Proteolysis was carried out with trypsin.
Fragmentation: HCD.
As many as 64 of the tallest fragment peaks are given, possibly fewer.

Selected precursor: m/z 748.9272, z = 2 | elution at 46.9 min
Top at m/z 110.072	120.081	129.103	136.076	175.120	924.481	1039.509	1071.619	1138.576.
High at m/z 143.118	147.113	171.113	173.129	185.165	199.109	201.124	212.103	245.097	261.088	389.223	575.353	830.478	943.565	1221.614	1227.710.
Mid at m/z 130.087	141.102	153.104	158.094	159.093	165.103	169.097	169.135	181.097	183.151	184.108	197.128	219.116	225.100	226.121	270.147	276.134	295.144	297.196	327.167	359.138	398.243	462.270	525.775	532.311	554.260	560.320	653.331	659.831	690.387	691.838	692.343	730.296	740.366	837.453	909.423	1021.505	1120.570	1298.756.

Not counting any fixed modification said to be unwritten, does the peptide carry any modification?
The answer is no.

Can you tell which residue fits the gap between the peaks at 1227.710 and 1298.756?
The separation is 71.046, consistent with alanine (A) at residue mass 71.037.

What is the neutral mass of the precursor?
The m/z less the proton mass (1.00728), all multiplied by 2, is 1495.840 Da.

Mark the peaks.
158.094 y(1)-NH3, 171.113 a(2), 175.120 y(1), 181.097 b(2)-H2O, 199.109 b(2), 226.121 int PAG, 270.147 b(3), 327.167 b(4), 398.243 int GVQI, 830.478 y(7), 943.565 y(8), 1071.619 y(9), 1227.710 y(11), 1298.756 y(12)

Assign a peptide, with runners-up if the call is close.
TPAGVQITAEQILR [0.99]

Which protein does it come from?
Crooked neck protein (CFC21_103896, A0A9R1M8V2), residues 46 to 59 (other genes whose proteins hold it: 2).

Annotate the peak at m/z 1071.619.
The peak at m/z 1071.619 belongs to y(9), i.e. the last 9 residues (QITAEQILR), charge 1+.